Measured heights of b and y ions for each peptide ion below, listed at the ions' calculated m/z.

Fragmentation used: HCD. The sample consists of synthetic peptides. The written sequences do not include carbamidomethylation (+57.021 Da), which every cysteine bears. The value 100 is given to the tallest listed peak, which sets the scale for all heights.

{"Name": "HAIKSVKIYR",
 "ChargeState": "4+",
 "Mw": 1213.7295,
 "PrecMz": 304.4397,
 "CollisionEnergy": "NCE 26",
 "mz_values": [175.119, 209.103, 225.645, 255.825, 269.161, 290.184, 293.192, 318.695, 322.187, 336.218, 338.182, 339.719, 359.897, 382.742, 383.235, 447.282, 450.282, 451.266, 537.314, 579.361, 636.383, 765.462],
 "intensity_values": [32, 79, 5, 6, 5, 28, 3, 6, 34, 5, 100, 11, 4, 17, 51, 10, 7, 61, 5, 57, 3, 6],
 "assignment": ["y1", "b2", "b4^2", "y6^3", "b5^2", "y4^2", "b8^3", "b6^2", "b3", "y8^3", "y2", "y5^2", "y9^3", "b7^2", "y6^2", "y7^2", "b4", "y3", "b5", "y4", "b6", "y6"]}

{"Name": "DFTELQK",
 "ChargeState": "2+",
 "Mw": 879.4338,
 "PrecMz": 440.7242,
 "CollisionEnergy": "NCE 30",
 "mz_values": [147.113, 263.103, 275.171, 388.255, 517.298, 618.346, 765.414],
 "intensity_values": [25, 15, 14, 21, 24, 100, 10],
 "assignment": ["y1", "b2", "y2", "y3", "y4", "y5", "y6"]}

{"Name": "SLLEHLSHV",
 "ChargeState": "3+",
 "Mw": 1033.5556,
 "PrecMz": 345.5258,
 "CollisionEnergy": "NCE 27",
 "mz_values": [118.086, 201.123, 255.145, 296.664, 342.177, 361.185, 417.727, 455.261, 474.269, 580.309, 592.320, 721.363],
 "intensity_values": [15, 25, 24, 100, 35, 24, 80, 24, 17, 7, 55, 19],
 "assignment": ["y1", "b2", "y2", "y5^2", "y3", "y6^2", "y7^2", "y4", "y8^2", "b5", "y5", "y6"]}

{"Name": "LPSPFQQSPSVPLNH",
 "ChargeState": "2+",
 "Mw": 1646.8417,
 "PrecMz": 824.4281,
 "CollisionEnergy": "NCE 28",
 "mz_values": [156.077, 211.144, 270.120, 298.176, 383.204, 480.257, 542.297, 553.783, 579.325, 627.317, 666.357, 670.356, 675.844, 719.360, 763.410, 767.886, 798.414, 850.442, 885.446, 978.500, 1069.531, 1106.559, 1168.600, 1253.627, 1350.680, 1378.737, 1437.712, 1492.779],
 "intensity_values": [37, 9, 25, 8, 3, 100, 2, 2, 3, 1, 2, 6, 30, 10, 17, 22, 8, 13, 10, 4, 3, 4, 34, 1, 7, 5, 6, 7],
 "assignment": ["y1", "b2", "y2", "b3", "y3", "y4", "b5", "y10^2", "y5", "y11^2", "y6", "b6", "y12^2", "y13^2", "y7", "y14^2", "b7", "y8", "b8", "y9", "b10", "y10", "b11", "y11", "y12", "b13", "y13", "b14"]}

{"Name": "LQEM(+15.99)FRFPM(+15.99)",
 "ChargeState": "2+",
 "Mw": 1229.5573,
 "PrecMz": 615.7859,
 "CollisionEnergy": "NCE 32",
 "mz_values": [166.053, 242.150, 263.106, 371.193, 410.174, 430.693, 495.215, 559.244, 566.276, 713.344, 821.397, 860.379, 968.466, 989.422, 1117.480],
 "intensity_values": [19, 79, 100, 18, 25, 4, 1, 8, 73, 51, 16, 34, 15, 97, 5],
 "assignment": ["y1", "b2", "y2", "b3", "y3", "y6^2", "y7^2", "y8^2", "y4", "y5", "b6", "y6", "b7", "y7", "y8"]}

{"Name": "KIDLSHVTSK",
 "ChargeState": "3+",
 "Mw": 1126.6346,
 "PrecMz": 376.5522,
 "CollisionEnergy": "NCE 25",
 "mz_values": [147.113, 217.634, 234.145, 242.186, 286.164, 329.680, 335.193, 347.698, 357.213, 386.222, 397.232, 434.261, 443.735, 447.756, 470.297, 491.272, 500.277, 557.329, 571.320, 658.352, 694.388, 771.436, 793.457, 886.463],
 "intensity_values": [25, 2, 22, 4, 25, 20, 54, 26, 6, 35, 7, 56, 86, 8, 4, 19, 100, 10, 20, 41, 17, 19, 3, 26],
 "assignment": ["y1", "y4^2", "y2", "b2", "y5^2", "y6^2", "y3", "b6^2", "b3", "y7^2", "b7^2", "y4", "y8^2", "b8^2", "b4", "b9^2", "y9^2", "b5", "y5", "y6", "b6", "y7", "b7", "y8"]}

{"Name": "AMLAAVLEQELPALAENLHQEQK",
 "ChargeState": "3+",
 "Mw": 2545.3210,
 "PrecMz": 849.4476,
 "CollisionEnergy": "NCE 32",
 "mz_values": [147.113, 203.085, 275.171, 316.169, 387.206, 404.214, 458.243, 532.273, 548.773, 557.312, 605.315, 669.331, 689.360, 745.902, 782.416, 799.438, 810.423, 874.452, 896.458, 938.974, 995.516, 1025.501, 1045.050, 1056.539, 1080.568, 1096.538, 1116.087, 1172.629, 1209.622, 1280.659, 1377.712, 1490.796, 1619.839, 1747.897],
 "intensity_values": [2, 47, 5, 41, 26, 4, 28, 10, 1, 18, 3, 18, 38, 12, 5, 2, 4, 5, 10, 11, 13, 11, 8, 1, 6, 24, 4, 2, 10, 6, 100, 9, 4, 1],
 "assignment": ["y1", "b2", "y2", "b3", "b4", "y3", "b5", "y4", "y9^2", "b6", "y10^2", "y5", "y12^2", "y13^2", "y6", "b8", "y14^2", "y15^2", "y7", "y16^2", "y17^2", "y8", "y18^2", "b10", "y19^2", "y9", "y20^2", "y21^2", "y10", "y11", "y12", "y13", "y14", "y15"]}

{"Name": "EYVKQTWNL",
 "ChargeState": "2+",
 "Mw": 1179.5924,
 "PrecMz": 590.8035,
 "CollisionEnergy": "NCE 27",
 "mz_values": [132.102, 246.145, 293.113, 392.182, 432.224, 525.256, 648.335, 749.383, 789.425, 888.494, 935.462, 1049.505],
 "intensity_values": [42, 100, 69, 13, 24, 10, 13, 23, 91, 87, 57, 25],
 "assignment": ["y1", "y2", "b2", "b3", "y3", "b8^2", "b5", "b6", "y6", "y7", "b7", "b8"]}

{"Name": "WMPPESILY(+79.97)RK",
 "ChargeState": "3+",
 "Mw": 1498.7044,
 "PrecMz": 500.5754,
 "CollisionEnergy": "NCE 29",
 "mz_values": [147.113, 318.127, 430.225, 543.273, 546.244, 591.800, 657.320, 659.328, 772.412, 859.444, 988.486, 1085.539],
 "intensity_values": [2, 4, 2, 20, 3, 100, 5, 6, 3, 4, 2, 6],
 "assignment": ["y1", "b2", "y6^2", "y8^2", "y3", "y9^2", "y10^2", "y4", "y5", "y6", "y7", "y8"]}